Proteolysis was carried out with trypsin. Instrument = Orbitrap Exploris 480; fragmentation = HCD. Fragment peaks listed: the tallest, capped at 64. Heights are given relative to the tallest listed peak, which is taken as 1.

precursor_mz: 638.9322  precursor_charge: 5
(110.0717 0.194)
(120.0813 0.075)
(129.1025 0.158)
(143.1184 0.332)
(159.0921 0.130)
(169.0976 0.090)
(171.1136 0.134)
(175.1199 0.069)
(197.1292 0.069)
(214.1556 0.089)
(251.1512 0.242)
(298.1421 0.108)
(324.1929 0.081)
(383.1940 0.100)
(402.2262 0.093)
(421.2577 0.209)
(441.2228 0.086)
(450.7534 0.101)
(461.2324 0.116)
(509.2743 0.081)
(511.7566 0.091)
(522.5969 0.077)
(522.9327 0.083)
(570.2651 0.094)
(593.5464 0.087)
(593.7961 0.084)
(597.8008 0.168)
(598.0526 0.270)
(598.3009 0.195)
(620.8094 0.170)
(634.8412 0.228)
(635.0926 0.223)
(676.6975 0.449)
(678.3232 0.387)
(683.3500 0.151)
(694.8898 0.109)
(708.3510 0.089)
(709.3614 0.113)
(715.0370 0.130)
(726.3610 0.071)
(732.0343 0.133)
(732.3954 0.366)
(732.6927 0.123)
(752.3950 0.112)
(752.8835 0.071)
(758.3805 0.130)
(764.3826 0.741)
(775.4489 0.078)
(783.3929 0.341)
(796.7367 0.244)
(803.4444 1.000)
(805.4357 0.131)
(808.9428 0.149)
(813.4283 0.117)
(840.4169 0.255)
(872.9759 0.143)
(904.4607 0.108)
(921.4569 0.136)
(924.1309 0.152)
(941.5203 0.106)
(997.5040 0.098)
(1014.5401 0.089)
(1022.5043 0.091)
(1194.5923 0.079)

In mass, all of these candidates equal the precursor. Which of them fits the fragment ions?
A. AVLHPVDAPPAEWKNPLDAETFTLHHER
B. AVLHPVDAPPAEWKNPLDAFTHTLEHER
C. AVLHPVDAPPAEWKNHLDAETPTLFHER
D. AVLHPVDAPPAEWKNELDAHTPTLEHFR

Which one? B, AVLHPVDAPPAEWKNPLDAFTHTLEHER. Number of matched b and y ions: 22 for A, 27 for B, 20 for C and 19 for D.

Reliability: very high, 99%
Identified fragments:
803.4444  b8
764.3826  y19^3
678.3232  y11^2
783.3929  y13^2
143.1184  a2
840.4169  y14^2
796.7367  y20^3
251.1512  int LH
421.2577  b4
110.0717  immonium H
620.8094  y10^2
924.1309  y24^3
683.3500  y5
921.4569  y7
171.1136  b2
732.0343  y18^3
159.0921  immonium W
813.4283  b15^2
461.2324  y7^2
298.1421  int PAE
904.4607  y15^2
450.7534  b9^2
383.1940  int PVDA
997.5040  y16^2
570.2651  y4
402.2262  b8^2
1022.5043  y8
511.7566  y8^2
169.0976  int AP
708.3510  y17^3
441.2228  y3
522.9327  y13^3+i
1194.5923  y20^2
775.4489  a8
522.5969  y13^3
120.0813  immonium F
726.3610  int PAEWKN
197.1292  int PV
175.1199  y1